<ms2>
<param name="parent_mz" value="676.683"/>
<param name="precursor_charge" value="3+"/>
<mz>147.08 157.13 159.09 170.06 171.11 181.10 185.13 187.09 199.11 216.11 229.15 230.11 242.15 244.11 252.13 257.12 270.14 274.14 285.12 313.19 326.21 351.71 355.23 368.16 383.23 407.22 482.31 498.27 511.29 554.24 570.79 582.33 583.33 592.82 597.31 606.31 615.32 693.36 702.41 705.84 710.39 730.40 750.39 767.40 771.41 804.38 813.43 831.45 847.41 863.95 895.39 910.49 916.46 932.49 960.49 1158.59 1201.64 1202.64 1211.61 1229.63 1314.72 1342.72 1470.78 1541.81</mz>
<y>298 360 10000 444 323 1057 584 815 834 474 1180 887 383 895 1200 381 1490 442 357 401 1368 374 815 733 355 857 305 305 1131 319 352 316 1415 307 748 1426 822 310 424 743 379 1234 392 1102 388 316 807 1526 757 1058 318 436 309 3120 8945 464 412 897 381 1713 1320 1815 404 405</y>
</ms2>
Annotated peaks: 157.13 -> a2, 159.09 -> imm(W), 171.11 -> internal PT-CO, 181.10 -> internal PT-H2O, 185.13 -> b2, 199.11 -> internal PT, 216.11 -> internal GW-CO, 242.15 -> internal IQ, 244.11 -> internal GW, 252.13 -> internal PTA-H2O, 257.12 -> internal AQG, 270.14 -> internal PTA, 313.19 -> internal AIQ, 383.23 -> internal PTAI, 407.22 -> b7-H2O(2+), 511.29 -> internal PTAIQ, 570.79 -> b10-H2O(2+), 582.33 -> internal PTAIQA, 583.33 -> b5, 606.31 -> b11-H2O(2+), 615.32 -> b11(2+), 702.41 -> a6, 730.40 -> b6, 771.41 -> b14(2+), 813.43 -> b7-H2O, 831.45 -> b7, 863.95 -> b16(2+), 932.49 -> a8, 960.49 -> b8, 1158.59 -> b10, 1201.64 -> a11, 1211.61 -> b11-H2O, 1229.63 -> b11, 1314.72 -> a12, 1342.72 -> b12, 1470.78 -> b13, 1541.81 -> b14
Match: IARQNFTEPTAIQAQGWP
Estimated confidence: 99%
Also possible: none in contention
Modified residues: none; Formula: C91H138N26O27; Intensity explained: 76%; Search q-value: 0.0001

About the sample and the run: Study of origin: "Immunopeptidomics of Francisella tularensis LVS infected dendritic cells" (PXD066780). MHC-II (I-Ab) complexes were immunoprecipitated with Y-3P antibody, acid-eluted and cleaned by SCX and C18 solid-phase extraction. Bacterial pellets were lysed in SDC and digested with Lys-C/trypsin. Nano-LC C18 reversed phase with positive-mode HCD DDA on a Q Exactive. Take into account that no protease digestion was applied to these peptides. The data come from Q Exactive.